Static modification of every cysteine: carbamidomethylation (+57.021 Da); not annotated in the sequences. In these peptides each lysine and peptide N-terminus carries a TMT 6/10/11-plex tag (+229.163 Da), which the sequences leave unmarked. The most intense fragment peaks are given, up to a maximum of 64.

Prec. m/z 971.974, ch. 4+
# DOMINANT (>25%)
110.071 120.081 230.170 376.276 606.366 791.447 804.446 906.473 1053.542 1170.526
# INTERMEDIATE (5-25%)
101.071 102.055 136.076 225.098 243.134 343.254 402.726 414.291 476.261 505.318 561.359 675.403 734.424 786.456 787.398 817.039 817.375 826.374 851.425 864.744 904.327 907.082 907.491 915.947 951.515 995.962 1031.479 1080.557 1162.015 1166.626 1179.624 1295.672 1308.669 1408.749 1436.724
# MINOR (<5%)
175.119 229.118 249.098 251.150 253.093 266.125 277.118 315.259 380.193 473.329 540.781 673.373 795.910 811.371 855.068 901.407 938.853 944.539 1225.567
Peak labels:
- 376.276: y_1 +K
- 505.318: y_2 +E
- 606.366: y_3 +T
- 734.424: y_4 +Q
- 791.447: y_5 +G
- 906.473: y_6 +D
- 1053.542: y_7 +F
- 1166.626: y_8 +I
- 1295.672: y_9 +E
- 1408.749: y_10 +L
- 343.254: b_1 +L
- 414.291: b_2 +A
- 561.359: b_3 +F
- 675.403: b_4 +N
- 804.446: b_5 +E
- 951.515: b_6 +F
- 1080.557: b_7 +E
- 1179.624: b_8 +V
- 1308.669: b_9 +E
- 1436.724: b_10 +Q
- 787.398: b_11²⁺ +H
- 851.425: b_12²⁺ +Q
- 915.947: b_13²⁺ +E
- 995.962: b_14²⁺ +C
- 1031.479: b_15²⁺ +A
- 1170.526: b_17²⁺ +YD
- 826.374: b_18³⁺ +H
- 907.082: b_20³⁺ +LE
- 1162.015: b_17-NH3²⁺
- 315.259: a_1
- 225.098: internal DH-CO
- 229.118: internal EV
- 243.134: internal LE
- 251.150: internal HL
- 253.093: internal DH
- 266.125: internal QH
- 277.118: internal EF
- 380.193: internal HLE
- 101.071: imm(Q)
- 102.055: imm(E)
- 110.071: imm(H)
- 120.081: imm(F)
- 136.076: imm(Y)
- 230.170: cleaved tag
Potential peptides:
* LAFNEFEVEQHQECAYDHLEIFDGQTEK, 99%
Formula: C167[13C]8H256N40[15N]2O56S | Bonds covered: 26 of 27 | Protein match: Metalloendopeptidase (Tll1, D3Z8U5) | Measured neutral mass: 3883.867 Da | Residues whose order the peaks leave open: Y16-D17

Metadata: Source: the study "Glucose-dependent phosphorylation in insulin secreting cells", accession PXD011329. Taxon: Rattus norvegicus. The sample: strain: INS-1E; material: cell lysate; medium: Krebs-Ringer bicarbonate HEPES buffer; extract: TiO2 phosphopeptide-enriched; multiplexed conditions: high glucose 16.7 mM and low glucose 2.5 mM at 5, 30 and 60 min. The peptides come from proteins digested with trypsin. Measured on LTQ Orbitrap Elite.